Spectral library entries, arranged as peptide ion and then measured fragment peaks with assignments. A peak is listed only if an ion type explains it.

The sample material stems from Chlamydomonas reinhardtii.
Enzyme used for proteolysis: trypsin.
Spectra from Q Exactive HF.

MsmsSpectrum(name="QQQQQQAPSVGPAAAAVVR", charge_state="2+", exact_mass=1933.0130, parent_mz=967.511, ms2=[(1094.630,100,"y12"),(811.475,31,"y9"),(1165.666,25,"y13"),(823.365,23,"b7-NH3"),(368.154,15,"b3-NH3"),(624.271,14,"b5-NH3"),(1293.735,12,"y14"),(496.215,12,"b4-NH3"),(257.125,11,"b2"),(752.334,10,"b6-NH3"),(240.098,8,"b2-NH3"),(385.183,7,"b3"),(175.118,5,"y1"),(754.454,5,"y8"),(274.187,4,"y2"),(910.538,3,"y10"),(373.255,3,"y3"),(515.328,2,"y5"),(513.243,2,"b4"),(444.292,2,"y4")])
Confidence in the match: 0.99

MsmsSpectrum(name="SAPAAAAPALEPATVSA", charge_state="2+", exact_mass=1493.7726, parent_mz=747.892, ms2=[(252.134,100,"internal PAT-H2O"),(451.229,69,"b6-H2O"),(380.192,68,"b5-H2O"),(411.223,63,"internal PALE"),(545.293,54,"y6"),(240.134,50,"internal APA"),(382.210,48,"internal PAAAA"),(177.087,48,"y2"),(522.267,47,"b7-H2O"),(311.171,42,"internal APAA"),(950.494,41,"b11"),(270.144,37,"internal PAT"),(540.278,33,"b7"),(469.238,29,"b6"),(398.203,26,"b5"),(309.156,26,"b4-H2O"),(369.213,18,"internal PATV"),(256.129,17,"b3"),(282.179,17,"internal PAL"),(579.310,16,"internal PALEPA"),(456.246,13,"internal PATVS"),(527.280,13,"y6-H2O"),(159.077,12,"b2"),(821.445,12,"b10"),(327.165,11,"b4"),(955.506,10,"y10")])
Confidence in the match: 0.99